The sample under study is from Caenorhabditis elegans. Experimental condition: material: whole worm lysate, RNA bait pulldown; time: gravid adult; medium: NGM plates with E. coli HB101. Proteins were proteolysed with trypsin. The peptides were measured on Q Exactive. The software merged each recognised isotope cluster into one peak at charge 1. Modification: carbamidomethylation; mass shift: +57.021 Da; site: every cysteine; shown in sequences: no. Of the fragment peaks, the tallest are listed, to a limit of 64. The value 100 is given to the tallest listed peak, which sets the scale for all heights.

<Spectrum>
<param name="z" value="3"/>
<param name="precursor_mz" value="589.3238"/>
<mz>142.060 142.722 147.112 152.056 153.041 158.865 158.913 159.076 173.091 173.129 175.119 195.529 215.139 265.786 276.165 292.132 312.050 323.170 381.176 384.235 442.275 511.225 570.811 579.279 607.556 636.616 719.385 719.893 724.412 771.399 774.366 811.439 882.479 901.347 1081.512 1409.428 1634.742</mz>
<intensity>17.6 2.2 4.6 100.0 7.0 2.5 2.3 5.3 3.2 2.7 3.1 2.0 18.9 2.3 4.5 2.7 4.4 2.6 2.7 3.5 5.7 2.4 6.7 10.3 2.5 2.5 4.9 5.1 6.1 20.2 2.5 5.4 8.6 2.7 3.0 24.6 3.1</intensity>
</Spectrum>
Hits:
* RNLLQADAISNQPTPK	probable, 90%
Modified residues: none; Formula: C75H128N24O25; Theoretical neutral mass: 1764.9482 Da; Precursor mass error: +0.7 ppm; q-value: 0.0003; Protein: A-to-I RNA editing regulator adr-1 (adr-1, Q9U3D6); Residues: 275-290; Neutral mass: 1764.950 Da
Assignments: 147.112 -> y1; 384.235 -> b3; 771.399 -> y7; 811.439 -> b7; 882.479 -> b8